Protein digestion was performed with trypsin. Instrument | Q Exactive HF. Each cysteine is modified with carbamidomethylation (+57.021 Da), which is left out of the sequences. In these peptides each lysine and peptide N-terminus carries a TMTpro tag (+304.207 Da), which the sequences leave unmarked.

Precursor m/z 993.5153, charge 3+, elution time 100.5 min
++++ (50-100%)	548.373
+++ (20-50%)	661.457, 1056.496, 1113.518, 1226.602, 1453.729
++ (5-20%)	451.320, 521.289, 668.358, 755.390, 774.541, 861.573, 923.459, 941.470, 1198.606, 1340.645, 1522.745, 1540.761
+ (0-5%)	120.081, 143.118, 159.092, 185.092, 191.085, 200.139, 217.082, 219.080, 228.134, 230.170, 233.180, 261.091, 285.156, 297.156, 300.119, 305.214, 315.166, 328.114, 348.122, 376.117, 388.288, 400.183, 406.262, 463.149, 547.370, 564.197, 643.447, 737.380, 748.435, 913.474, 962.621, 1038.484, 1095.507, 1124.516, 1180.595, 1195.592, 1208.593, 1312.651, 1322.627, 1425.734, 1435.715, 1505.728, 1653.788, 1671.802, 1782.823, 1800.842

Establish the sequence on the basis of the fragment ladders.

The precursor at m/z 993.5153, charge 3+, has a neutral mass of 2977.524 Da.

y series (read from the C-terminus; start 19.018, water plus a proton):
y1 451.320: +432.302 = K(+304.21)
y2 548.373: +97.053 = P
y3 661.457: +113.084 = L/I
y4 774.541: +113.084 = L/I
y5 861.573: +87.032 = S
y6 962.621: +101.048 = T
From the last y ion to the whole peptide (MH+): 2015.91 = a gap, left open

b series, reading in from the N-terminus, initial value a proton (1.007):
b1 406.262: +405.255 = T with the terminal +304.21
b2 521.289: +115.027 = D
b3 668.358: +147.069 = F
b4 755.390: +87.032 = S
b5 941.470: +186.080 = W
b6 1056.496: +115.026 = D
b7 1113.518: +57.022 = G
b8 1226.602: +113.084 = L/I
b9 1340.645: +114.043 = N
b10 1453.729: +113.084 = L/I
b11 1540.761: +87.032 = S
b12 1671.802: +131.041 = M
b13 1800.842: +129.040 = E

From b 1800.842, y 962.621 and the neutral mass: 216.08 = tentatively D + T, or E + S, order unknown

From these steps alone: TDFSWDGLNLSME{216.08}TSLLPK. I and L are not distinguished.

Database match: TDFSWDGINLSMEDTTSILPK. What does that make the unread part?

216.08: DT, 216.075 by calculation
The whole peptide comes to 2977.524 Da, against 2977.524 measured.

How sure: 99%
Fragment annotation: 120.081 imm(F), 159.092 imm(W), 191.085 int(SM-CO), 200.139 int(IN-CO), 217.082 int(DT), 219.080 int(SM), 228.134 int(IN), 261.091 int(ME), 285.156 int(GIN), 297.156 int(NLS-H2O), 305.214 whole tag, 315.166 int(NLS), 348.122 int(SME), 376.117 int(MED), 400.183 int(DGIN), 406.262 b1, 451.320 y1, 463.149 int(SMED), 521.289 b2, 548.373 y2, 643.447 y3-H2O, 661.457 y3, 668.358 b3, 737.380 b4-H2O, 755.390 b4, 774.541 y4, 861.573 y5, 913.474 a5, 923.459 b5-H2O, 941.470 b5, 962.621 y6, 1038.484 b6-H2O, 1056.496 b6, 1095.507 b7-H2O, 1113.518 b7, 1198.606 a8, 1208.593 b8-H2O, 1226.602 b8, 1312.651 a9, 1322.627 b9-H2O, 1340.645 b9, 1425.734 a10, 1435.715 b10-H2O, 1453.729 b10, 1522.745 b11-H2O, 1540.761 b11, 1653.788 b12-H2O, 1671.802 b12, 1782.823 b13-H2O, 1800.842 b13